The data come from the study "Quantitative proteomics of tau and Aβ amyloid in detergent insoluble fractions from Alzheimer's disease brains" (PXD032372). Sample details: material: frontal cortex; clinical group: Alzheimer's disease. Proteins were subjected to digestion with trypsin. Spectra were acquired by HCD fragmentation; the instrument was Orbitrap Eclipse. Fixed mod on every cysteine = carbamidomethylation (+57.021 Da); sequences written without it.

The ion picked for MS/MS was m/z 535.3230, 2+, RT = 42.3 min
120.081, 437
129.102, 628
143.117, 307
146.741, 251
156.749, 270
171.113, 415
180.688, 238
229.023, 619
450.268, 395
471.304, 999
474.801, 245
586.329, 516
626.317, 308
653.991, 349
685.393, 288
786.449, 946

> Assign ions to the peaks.
y4	471.304
y5 +D	586.329
y6 +V	685.393
y7 +T	786.449
y8++ +L	450.268
b2 +GL	171.113
a2	143.117

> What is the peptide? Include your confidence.
GLLTVDPAKR 0.99

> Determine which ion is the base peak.
m/z: 471.304 | Ion: y4 | Description: the last 4 residues (PAKR), charge 1+

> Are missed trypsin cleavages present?
1 in total, after K9.

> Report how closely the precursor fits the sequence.
theoretical_mz=535.3218; error=+2.2 ppm.